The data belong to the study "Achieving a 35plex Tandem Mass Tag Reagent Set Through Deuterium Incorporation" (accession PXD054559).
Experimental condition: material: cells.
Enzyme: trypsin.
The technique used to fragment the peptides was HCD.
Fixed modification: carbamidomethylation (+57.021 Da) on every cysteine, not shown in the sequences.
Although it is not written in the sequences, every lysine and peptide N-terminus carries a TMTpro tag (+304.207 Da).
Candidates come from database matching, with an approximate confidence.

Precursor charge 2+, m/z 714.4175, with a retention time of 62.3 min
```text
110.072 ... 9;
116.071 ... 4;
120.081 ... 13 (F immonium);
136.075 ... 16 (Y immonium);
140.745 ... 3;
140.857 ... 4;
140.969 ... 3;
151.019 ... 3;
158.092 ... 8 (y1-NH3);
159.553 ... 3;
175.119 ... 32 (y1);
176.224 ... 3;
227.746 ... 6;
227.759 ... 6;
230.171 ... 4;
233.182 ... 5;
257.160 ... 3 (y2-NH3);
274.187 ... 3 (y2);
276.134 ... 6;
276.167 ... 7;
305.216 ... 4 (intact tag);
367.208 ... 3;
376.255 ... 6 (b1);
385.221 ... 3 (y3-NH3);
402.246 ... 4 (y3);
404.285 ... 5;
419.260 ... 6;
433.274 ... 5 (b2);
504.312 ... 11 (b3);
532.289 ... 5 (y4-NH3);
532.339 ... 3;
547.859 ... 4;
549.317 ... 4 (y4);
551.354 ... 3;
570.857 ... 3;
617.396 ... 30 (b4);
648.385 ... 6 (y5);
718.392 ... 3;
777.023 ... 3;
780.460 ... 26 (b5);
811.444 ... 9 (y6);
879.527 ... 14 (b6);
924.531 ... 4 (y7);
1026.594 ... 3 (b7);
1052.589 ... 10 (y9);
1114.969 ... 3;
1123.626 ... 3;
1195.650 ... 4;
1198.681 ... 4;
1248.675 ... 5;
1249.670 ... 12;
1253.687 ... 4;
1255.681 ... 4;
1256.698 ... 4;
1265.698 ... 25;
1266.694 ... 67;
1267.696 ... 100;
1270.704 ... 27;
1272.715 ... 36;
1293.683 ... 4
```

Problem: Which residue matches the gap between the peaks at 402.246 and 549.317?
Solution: The gap amounts to 147.071; the matching residue is phenylalanine (F) at residue mass 147.068.

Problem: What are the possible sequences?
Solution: AGAIYVFQVR (fairly confident, 90%)

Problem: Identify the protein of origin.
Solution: Ephrin type-B receptor 2 (EPHB2, P29323), residues 500 to 509.

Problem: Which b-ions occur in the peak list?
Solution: b1, b2, b3, b4, b5, b6 and b7.

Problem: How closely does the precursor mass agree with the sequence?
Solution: From the calculated m/z, 714.4201, an error of -3.7 ppm follows.